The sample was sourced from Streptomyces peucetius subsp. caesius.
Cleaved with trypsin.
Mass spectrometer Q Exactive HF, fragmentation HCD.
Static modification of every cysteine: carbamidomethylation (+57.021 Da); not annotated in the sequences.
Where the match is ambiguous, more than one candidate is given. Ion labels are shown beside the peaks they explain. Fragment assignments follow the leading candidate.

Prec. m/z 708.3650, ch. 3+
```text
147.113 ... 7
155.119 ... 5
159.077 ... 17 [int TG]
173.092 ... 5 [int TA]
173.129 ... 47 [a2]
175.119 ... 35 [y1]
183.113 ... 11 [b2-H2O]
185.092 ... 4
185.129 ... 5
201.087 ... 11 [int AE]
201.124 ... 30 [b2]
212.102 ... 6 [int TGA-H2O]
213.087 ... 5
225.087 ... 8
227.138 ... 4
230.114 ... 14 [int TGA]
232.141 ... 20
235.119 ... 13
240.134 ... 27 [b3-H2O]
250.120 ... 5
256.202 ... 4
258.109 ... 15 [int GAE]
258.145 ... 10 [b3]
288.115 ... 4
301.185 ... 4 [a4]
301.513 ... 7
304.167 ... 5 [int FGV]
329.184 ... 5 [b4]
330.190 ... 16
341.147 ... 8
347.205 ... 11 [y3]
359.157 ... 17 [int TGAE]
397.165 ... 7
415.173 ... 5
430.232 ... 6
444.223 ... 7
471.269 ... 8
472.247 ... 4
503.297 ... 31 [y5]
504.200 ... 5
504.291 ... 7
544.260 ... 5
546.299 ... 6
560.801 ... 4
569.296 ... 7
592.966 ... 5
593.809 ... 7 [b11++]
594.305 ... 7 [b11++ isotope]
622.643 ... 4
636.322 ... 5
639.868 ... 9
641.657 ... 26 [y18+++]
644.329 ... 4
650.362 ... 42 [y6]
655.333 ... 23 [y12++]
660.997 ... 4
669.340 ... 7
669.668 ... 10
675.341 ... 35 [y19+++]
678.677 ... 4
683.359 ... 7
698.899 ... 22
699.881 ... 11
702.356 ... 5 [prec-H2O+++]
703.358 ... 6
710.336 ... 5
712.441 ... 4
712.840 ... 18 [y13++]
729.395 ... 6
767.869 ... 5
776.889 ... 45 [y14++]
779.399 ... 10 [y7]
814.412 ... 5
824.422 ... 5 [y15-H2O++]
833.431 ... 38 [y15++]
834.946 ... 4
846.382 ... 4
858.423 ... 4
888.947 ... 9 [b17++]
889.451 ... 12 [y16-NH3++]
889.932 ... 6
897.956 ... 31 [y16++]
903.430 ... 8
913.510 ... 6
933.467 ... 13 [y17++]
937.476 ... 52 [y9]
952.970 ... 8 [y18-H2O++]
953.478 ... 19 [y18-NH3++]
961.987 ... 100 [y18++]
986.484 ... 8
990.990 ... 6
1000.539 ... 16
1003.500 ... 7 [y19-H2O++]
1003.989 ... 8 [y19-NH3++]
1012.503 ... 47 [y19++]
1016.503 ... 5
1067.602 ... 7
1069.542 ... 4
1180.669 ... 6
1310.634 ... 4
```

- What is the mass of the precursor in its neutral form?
  2122.073 Da, the result of (m/z minus 1.00728) times 3.

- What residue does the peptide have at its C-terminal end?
  Residue: arginine (R).

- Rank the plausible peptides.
  VTGAELKDRTDGTEFGVTAR (secure, 99%)